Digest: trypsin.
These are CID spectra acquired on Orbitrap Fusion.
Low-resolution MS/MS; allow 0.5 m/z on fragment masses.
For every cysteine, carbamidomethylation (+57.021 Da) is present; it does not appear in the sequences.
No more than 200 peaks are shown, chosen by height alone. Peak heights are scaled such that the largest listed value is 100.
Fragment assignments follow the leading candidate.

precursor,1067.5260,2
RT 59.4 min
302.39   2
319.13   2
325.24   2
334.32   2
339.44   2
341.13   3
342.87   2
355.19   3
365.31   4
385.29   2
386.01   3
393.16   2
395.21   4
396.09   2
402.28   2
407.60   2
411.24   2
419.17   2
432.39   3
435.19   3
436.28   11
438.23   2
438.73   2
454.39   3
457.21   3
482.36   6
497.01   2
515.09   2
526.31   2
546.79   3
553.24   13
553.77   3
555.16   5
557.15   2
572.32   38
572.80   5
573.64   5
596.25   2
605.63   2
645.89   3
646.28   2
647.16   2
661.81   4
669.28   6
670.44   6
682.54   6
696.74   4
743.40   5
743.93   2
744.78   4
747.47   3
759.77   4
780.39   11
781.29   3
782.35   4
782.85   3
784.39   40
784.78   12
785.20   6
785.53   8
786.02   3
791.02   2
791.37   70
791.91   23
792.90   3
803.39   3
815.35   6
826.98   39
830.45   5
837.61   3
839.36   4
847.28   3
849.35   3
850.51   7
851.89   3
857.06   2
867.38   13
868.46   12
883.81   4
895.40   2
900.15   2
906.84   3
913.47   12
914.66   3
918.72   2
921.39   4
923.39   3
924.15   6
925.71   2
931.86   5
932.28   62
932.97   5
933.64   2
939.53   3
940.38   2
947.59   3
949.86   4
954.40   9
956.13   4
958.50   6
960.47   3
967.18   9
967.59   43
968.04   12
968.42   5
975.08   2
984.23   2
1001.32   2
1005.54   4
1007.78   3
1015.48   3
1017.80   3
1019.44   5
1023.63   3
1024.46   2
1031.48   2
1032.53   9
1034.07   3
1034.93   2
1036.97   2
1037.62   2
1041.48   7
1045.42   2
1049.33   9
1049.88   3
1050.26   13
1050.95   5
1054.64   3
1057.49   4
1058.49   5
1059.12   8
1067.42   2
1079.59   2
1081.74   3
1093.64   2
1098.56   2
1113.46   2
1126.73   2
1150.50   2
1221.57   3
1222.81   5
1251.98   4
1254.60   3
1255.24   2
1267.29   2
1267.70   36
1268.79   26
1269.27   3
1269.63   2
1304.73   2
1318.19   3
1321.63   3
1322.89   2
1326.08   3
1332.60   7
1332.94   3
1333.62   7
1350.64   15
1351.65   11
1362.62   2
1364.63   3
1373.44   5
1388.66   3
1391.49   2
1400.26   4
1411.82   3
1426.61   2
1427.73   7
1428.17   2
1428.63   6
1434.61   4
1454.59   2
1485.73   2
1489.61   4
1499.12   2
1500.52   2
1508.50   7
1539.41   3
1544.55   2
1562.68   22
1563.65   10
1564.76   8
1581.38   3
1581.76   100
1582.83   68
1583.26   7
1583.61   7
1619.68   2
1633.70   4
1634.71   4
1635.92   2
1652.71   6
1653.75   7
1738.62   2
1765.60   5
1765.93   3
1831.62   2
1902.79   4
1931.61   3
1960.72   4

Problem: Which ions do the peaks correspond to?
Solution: 1581.76 y15, 791.37 y15++, 1582.83 y15 isotope, 932.28 y18++, 967.59 y19++, 784.39 y8, 826.98 y16++, 572.32 y6, 1267.70 y12, 1268.79 y12 isotope, 1562.68 b15, 1350.64 b13, 553.24 b6, 867.38 b9, 913.47 y9, 1351.65 b13 isotope, 1563.65 b15 isotope, 1333.62 b13-NH3, 1041.48 y10, 1653.75 y16 isotope, 1427.73 y13, 1332.60 b13-H2O, 1652.71 y16, 1633.70 b16, 839.36 a9, 914.66 y9 isotope, 341.13 a4, 1221.57 b12, 849.35 b9-H2O, 1765.93 y17, 402.28 y4

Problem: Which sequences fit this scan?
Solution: AEAPLAPGCPEKEPDAVVAGR - secure